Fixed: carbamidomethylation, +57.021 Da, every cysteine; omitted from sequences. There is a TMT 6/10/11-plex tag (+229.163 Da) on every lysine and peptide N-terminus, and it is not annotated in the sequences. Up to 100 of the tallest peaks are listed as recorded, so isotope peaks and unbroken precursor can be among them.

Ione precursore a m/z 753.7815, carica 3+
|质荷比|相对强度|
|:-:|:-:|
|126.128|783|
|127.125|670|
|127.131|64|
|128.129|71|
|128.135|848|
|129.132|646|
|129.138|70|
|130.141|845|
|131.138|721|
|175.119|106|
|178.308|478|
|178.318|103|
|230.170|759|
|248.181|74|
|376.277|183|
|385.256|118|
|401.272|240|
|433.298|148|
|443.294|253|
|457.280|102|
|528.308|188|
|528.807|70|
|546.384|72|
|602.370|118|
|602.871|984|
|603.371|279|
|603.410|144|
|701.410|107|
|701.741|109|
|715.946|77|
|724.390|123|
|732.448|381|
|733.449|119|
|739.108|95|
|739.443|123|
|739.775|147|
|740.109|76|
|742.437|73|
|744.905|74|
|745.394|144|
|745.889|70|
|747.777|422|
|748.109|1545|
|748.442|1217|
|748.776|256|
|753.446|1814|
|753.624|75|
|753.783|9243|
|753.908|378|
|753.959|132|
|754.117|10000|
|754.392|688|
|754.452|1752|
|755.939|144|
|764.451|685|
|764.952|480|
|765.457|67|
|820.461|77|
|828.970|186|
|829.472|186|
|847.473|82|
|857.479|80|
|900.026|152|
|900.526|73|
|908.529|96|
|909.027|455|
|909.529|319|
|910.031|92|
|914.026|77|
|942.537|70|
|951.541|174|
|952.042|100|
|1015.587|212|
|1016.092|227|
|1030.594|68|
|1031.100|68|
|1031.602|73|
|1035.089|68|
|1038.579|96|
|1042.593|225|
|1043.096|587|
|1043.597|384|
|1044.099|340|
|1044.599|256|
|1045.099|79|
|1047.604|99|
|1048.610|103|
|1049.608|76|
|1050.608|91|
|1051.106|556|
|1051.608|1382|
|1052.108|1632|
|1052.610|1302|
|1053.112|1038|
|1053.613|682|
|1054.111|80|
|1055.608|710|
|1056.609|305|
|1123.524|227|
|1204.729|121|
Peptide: GRPSTIVDKDEGLGK
How sure: firm, 99%
Modified residues: only the fixed ones; Elemental formula: C90[13C]12H174N23[15N]3O30; Theoretical neutral mass: 2258.3203 Da; Backbone bonds with an ion: 8 of 14; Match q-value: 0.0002
Marked peaks: 126.13 tag reporter, 127.13 tag reporter, 127.13 tag reporter, 128.13 tag reporter, 128.14 tag reporter, 129.13 tag reporter, 129.14 tag reporter, 130.14 tag reporter, 131.14 tag reporter, 230.17 cleaved tag, 376.28 y_1, 433.30 y_2, 443.29 b_2, 528.31 b_8²⁺, 528.81 b_8²⁺ M+1, 546.38 y_3, 602.87 y_7²⁺, 603.37 y_7²⁺ M+1, 603.41 y_4, 701.41 y_9-NH3²⁺, 732.45 y_5, 733.45 y_5 M+1, 747.78 prec-H2O³⁺, 748.11 prec-NH3³⁺, 748.44 prec-NH3³⁺ M+1, 748.78 prec-NH3³⁺ M+2, 753.78 prec³⁺, 754.12 prec³⁺ M+1, 754.45 prec³⁺ M+2, 755.94 b_10-NH3²⁺, 764.45 b_10²⁺, 764.95 b_10²⁺ M+1, 765.46 b_10²⁺ M+2, 820.46 b_11-NH3²⁺, 828.97 b_11²⁺, 829.47 b_11²⁺ M+1, 847.47 y_6, 857.48 b_12²⁺, 900.03 y_13-H2O²⁺, 900.53 y_13-H2O²⁺ M+1, 909.03 y_13²⁺, 909.53 y_13²⁺ M+1, 910.03 y_13²⁺ M+2, 914.03 b_13²⁺, 942.54 b_14²⁺, 1038.58 b_8-NH3, 1055.61 b_8, 1056.61 b_8 M+1, 1204.73 y_7

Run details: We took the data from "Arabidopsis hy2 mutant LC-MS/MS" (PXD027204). The sample under study is from Arabidopsis thaliana. Experimental condition: strain: Col-4; material: seedlings; genotype: wild type; medium: half-strength Murashige and Skoog, 1% sucrose, agar; fraction: 5. The protease here was trypsin. MS/MS on Orbitrap Fusion Lumos, fragmentation by HCD.